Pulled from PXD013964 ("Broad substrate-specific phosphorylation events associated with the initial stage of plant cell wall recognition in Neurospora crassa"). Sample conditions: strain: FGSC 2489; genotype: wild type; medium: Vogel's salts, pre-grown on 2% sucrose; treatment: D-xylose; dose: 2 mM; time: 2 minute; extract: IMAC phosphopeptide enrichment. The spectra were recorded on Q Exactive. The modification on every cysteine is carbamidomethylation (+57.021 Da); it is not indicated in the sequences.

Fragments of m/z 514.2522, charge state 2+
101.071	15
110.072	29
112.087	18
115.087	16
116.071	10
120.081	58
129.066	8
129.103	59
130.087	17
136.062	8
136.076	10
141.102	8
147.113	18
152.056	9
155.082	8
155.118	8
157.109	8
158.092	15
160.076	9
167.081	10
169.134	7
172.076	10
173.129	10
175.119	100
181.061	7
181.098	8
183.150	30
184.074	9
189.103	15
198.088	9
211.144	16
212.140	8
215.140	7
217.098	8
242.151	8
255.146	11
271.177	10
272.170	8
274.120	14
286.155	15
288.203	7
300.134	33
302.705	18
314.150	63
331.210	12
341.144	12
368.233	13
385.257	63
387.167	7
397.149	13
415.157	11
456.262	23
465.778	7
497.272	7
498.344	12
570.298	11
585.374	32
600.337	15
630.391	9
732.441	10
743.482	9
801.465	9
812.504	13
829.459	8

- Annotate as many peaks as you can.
  y1 +R (175.119), y2 +L (288.203), y3 +P (385.257), y4 +L (498.344), y5 +S (585.374), y6 +F (732.441), y1-18 (157.109), y1-17 (158.092), y2-17 (271.177), y3-17 (368.233), y7-98 (801.465), b2-98 (198.088), a1 (101.071), imm(R-17) (112.087), imm(F) (120.081)

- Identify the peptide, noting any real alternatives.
  QS(+79.97)FSLPLR (high)

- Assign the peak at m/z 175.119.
  Peak at m/z 175.119, assigned y1: the last residue (R), charge 1+.

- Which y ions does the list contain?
  y1, y2, y3, y4, y5 and y6.